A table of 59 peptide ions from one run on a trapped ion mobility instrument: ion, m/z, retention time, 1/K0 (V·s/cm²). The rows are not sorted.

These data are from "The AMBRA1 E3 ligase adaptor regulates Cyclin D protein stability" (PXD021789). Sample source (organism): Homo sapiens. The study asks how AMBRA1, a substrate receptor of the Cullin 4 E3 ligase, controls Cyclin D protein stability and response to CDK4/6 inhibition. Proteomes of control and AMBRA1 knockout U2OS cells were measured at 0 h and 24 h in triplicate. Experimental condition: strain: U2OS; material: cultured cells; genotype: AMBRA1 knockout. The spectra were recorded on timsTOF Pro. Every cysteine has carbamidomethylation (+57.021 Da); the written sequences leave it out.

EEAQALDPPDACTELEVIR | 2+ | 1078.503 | 23.1 min | 1.219
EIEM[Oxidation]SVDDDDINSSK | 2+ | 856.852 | 10.2 min | 1.056
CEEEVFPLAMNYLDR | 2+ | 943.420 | 30.1 min | 1.142
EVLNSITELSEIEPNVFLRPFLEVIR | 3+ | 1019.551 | 43.4 min | 1.101
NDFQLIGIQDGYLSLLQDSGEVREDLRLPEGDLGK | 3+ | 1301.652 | 37.0 min | 1.229
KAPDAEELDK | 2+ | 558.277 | 4.3 min | 0.857
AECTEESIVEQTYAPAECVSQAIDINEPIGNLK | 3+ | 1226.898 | 30.7 min | 1.160
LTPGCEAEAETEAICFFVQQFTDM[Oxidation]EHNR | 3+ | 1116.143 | 39.6 min | 1.212
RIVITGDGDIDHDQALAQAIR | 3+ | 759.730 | 19.9 min | 0.958
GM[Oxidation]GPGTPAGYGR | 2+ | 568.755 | 6.4 min | 0.880
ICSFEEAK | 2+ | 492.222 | 7.8 min | 0.860
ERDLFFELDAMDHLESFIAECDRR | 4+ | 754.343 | 35.2 min | 0.987
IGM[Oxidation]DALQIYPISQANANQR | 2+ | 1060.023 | 22.2 min | 1.214
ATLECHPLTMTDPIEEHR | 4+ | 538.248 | 17.6 min | 0.862
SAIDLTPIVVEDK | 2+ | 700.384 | 23.1 min | 0.994
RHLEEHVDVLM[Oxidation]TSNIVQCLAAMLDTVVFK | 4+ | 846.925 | 44.6 min | 0.935
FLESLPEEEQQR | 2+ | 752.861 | 16.7 min | 1.013
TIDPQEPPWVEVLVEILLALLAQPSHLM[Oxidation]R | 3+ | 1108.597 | 47.3 min | 1.268
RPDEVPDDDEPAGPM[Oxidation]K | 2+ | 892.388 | 8.2 min | 1.072
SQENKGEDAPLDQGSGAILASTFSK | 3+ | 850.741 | 21.4 min | 0.965
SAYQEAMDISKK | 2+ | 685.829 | 12.0 min | 1.010
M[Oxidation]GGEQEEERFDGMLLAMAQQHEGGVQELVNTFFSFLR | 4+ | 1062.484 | 46.9 min | 1.040
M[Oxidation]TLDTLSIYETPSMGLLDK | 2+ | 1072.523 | 29.4 min | 1.230
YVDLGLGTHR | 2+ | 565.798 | 13.6 min | 0.923
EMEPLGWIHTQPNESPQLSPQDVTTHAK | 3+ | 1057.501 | 23.7 min | 1.146
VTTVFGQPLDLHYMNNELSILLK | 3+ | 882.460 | 37.3 min | 1.013
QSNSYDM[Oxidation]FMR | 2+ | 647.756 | 13.9 min | 0.937
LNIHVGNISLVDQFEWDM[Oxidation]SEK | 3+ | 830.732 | 29.5 min | 0.978
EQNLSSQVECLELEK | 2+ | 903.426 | 20.0 min | 1.124
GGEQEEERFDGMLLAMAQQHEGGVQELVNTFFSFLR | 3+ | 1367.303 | 46.9 min | 1.260
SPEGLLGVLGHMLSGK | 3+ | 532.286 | 36.4 min | 0.858
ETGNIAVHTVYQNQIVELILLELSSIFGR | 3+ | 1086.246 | 47.1 min | 1.138
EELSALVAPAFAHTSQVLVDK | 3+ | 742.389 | 28.6 min | 0.937
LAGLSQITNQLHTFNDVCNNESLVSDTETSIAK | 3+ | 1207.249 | 29.3 min | 1.143
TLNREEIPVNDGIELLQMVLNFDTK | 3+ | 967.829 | 43.1 min | 1.028
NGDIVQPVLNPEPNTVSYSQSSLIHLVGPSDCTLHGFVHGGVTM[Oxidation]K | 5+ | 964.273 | 28.8 min | 1.143
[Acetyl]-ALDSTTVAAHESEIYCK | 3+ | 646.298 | 16.7 min | 0.928
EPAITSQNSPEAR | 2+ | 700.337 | 7.6 min | 0.956
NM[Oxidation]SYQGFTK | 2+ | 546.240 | 7.8 min | 0.868
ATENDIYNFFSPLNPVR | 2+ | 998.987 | 31.6 min | 1.155
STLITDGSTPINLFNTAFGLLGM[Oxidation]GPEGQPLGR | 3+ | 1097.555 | 41.9 min | 1.135
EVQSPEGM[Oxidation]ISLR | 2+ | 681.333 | 14.6 min | 0.966
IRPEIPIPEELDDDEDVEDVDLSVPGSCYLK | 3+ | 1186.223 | 31.5 min | 1.132
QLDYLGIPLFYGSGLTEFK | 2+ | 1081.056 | 38.1 min | 1.248
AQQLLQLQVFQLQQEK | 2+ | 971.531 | 27.9 min | 1.180
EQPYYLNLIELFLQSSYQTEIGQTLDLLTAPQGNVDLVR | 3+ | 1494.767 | 47.0 min | 1.258
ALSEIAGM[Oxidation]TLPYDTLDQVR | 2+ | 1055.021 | 25.5 min | 1.213
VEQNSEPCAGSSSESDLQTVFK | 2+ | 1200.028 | 18.9 min | 1.261
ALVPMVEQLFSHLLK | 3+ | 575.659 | 40.7 min | 0.921
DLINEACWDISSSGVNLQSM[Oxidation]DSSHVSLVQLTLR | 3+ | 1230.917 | 33.5 min | 1.194
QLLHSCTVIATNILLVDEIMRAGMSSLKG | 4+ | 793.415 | 40.8 min | 1.019
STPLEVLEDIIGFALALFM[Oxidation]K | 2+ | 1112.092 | 47.6 min | 1.260
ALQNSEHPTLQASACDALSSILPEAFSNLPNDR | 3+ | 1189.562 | 34.1 min | 1.144
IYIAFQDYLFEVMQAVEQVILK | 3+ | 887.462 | 47.2 min | 1.105
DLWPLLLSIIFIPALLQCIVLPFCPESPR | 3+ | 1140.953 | 47.6 min | 1.124
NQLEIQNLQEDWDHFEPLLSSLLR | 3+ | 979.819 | 42.6 min | 1.050
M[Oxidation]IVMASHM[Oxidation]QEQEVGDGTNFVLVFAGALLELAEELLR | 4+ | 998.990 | 47.3 min | 1.150
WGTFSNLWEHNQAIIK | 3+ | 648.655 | 25.6 min | 0.874
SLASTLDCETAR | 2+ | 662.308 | 13.9 min | 0.959